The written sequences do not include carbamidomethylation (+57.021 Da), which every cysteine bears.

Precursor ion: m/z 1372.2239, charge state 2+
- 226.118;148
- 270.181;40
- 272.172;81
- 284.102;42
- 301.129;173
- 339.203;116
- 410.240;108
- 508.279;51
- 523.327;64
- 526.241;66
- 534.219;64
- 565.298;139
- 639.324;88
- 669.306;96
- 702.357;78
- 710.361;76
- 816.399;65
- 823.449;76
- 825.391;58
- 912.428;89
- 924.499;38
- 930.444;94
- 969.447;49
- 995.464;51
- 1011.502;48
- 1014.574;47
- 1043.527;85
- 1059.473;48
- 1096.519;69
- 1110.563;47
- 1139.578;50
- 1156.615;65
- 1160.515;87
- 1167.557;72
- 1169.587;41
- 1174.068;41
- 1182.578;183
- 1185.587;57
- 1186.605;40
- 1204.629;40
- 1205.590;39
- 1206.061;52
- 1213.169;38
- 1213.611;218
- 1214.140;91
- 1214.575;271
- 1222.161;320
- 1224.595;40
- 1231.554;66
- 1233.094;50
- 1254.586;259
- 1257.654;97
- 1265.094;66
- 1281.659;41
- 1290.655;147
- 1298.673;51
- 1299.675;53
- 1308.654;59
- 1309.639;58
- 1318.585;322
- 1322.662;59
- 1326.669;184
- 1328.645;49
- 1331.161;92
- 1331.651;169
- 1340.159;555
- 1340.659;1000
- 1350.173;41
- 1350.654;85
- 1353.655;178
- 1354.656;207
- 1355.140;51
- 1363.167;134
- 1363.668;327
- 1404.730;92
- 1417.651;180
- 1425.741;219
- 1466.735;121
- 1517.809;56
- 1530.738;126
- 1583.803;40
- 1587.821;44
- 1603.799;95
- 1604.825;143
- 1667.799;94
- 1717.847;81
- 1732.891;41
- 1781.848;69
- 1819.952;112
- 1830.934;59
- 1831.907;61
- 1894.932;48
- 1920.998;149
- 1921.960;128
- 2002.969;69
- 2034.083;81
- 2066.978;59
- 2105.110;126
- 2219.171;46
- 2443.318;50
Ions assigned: 301.129 = b2; 339.203 = internal PQI; 410.240 = internal PQIA; 508.279 = y4; 523.327 = internal PQIAL; 526.241 = b4; 565.298 = y5; 639.324 = b5; 702.357 = y6; 710.361 = b6; 816.399 = y7; 823.449 = b7; 912.428 = y8-H2O; 924.499 = b8; 930.444 = y8; 1043.527 = y9; 1139.578 = b10; 1156.615 = y10; 1222.161 = y22++; 1257.654 = y11; 1281.659 = y23-H2O++; 1290.655 = b23-NH3++; 1322.662 = b12-NH3; 1404.730 = y12; 1517.809 = y13; 1587.821 = b14; 1604.825 = y14; 1732.891 = y15; 1819.952 = y16; 1920.998 = y17; 2034.083 = y18; 2105.110 = y19; 2443.318 = y22
Assignment: YHPQIALTSQSLFTLLNNHGPTYK
Estimated probability: 99%
Mods: none; Elemental formula: C126H191N33O36; Monoisotopic mass: 2742.4129 Da; Error: +7.4 ppm; Share of listed intensity explained: 28%; Backbone bonds with an ion: 18 of 23; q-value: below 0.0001; Protein match: Little elongation complex subunit 2 (ICE2, Q659A1); Observed mass: 2742.433 Da

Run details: The sample is from Homo sapiens. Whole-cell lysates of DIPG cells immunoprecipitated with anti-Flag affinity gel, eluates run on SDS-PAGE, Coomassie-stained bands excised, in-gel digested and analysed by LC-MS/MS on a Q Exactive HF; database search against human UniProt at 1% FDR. Protein cleavage by trypsin. The spectra come from Q Exactive HF, and fragmentation was by HCD.